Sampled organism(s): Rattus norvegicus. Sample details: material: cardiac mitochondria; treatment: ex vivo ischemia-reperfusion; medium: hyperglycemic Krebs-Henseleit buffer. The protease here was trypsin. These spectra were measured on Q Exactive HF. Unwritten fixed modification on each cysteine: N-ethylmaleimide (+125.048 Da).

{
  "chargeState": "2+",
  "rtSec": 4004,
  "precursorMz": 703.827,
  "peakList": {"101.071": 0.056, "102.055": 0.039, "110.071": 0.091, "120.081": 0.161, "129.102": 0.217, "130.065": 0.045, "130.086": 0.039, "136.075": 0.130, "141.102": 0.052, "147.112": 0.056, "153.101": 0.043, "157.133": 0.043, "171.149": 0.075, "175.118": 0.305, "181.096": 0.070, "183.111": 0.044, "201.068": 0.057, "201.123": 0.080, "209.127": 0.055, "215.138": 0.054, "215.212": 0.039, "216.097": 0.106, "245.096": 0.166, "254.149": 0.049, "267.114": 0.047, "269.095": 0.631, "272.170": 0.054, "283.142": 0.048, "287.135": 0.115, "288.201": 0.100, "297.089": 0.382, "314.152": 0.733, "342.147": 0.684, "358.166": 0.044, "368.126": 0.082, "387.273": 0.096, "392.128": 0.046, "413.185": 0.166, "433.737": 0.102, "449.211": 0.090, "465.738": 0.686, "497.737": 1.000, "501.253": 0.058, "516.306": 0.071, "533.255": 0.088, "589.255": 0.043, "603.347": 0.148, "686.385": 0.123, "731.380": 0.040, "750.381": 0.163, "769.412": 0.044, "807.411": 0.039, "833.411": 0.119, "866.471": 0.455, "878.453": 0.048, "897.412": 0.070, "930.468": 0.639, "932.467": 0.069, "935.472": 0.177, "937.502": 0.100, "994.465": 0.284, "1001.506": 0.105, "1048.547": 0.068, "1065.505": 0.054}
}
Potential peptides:
1. CLAPM[+15.9949]M[+15.9949]SEVIR	99%
Modified residues: oxidation on M5 and oxidation on M6; Calculated mass: 1405.6404 Da; Intensity explained: 59%; Bonds covered: 8 of 10; Species: Rattus norvegicus
Ion assignments: 102.055 E immonium, 175.118 y1, 201.068 a1, 245.096 int(PM[+15.9949]), 288.201 y2, 314.152 a2, 342.147 b2, 387.273 y3, 392.128 int(PM[+15.9949]M[+15.9949]), 413.185 b3, 449.211 y7++, 465.738 y8-CH4SO++, 497.737 y8++, 501.253 y9-CH4SO++, 533.255 y9++, 603.347 y5, 686.385 y6-CH4SO, 750.381 y6, 833.411 y7-CH4SO, 897.412 y7, 930.468 y8-CH4SO, 994.465 y8, 1001.506 y9-CH4SO, 1065.505 y9